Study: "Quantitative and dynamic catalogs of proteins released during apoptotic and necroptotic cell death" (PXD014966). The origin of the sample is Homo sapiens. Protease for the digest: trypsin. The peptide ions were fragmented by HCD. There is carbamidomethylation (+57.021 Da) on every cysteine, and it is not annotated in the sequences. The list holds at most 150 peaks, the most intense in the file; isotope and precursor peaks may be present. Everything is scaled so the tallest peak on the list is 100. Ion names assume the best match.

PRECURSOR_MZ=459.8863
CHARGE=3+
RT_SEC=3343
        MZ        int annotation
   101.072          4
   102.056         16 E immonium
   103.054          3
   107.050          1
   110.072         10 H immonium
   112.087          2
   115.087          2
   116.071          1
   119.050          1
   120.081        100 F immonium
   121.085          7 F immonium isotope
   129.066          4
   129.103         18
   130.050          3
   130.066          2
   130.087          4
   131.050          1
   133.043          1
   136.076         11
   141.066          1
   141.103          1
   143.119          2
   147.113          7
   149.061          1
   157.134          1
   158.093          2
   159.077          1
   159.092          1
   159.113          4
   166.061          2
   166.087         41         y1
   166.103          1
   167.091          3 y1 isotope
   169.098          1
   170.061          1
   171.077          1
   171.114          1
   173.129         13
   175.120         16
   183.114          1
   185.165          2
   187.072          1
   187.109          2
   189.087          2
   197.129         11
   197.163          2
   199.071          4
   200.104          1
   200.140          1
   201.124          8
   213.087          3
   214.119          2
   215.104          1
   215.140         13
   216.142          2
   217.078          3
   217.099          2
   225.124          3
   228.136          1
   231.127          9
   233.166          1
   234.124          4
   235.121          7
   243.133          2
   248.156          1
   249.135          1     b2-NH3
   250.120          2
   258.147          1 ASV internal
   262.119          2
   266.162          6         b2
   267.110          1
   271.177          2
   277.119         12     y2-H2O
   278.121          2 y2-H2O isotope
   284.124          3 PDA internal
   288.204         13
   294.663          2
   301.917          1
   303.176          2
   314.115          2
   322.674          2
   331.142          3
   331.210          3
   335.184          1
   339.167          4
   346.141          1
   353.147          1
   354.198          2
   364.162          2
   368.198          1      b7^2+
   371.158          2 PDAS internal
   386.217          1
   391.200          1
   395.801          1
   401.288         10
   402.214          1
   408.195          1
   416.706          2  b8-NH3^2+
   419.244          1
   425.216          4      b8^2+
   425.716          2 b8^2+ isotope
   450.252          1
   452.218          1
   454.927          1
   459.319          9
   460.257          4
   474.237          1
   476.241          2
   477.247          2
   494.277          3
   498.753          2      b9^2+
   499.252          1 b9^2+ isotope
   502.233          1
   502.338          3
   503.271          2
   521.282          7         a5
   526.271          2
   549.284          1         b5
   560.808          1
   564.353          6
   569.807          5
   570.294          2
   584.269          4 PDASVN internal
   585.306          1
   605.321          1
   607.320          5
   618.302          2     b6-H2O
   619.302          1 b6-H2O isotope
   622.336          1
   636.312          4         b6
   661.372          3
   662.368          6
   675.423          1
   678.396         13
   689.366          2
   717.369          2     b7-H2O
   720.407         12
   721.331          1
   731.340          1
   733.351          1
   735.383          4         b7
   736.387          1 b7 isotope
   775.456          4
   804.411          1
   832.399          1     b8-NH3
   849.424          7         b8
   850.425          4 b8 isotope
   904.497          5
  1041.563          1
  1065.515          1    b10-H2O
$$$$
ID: KHPDASVNFSEF
Chance of being right: 0.99
Modifications: none
Chemical formula: C62H88N16O20
Monoisotopic mass: 1376.6361 Da
Precursor mass error: +0.7 ppm
Species: Homo sapiens
Precursor neutral mass: 1376.637 Da
Specificity: one end was not made by the enzyme
Order taken from the database: K1-H2, P3-A5, S10-E11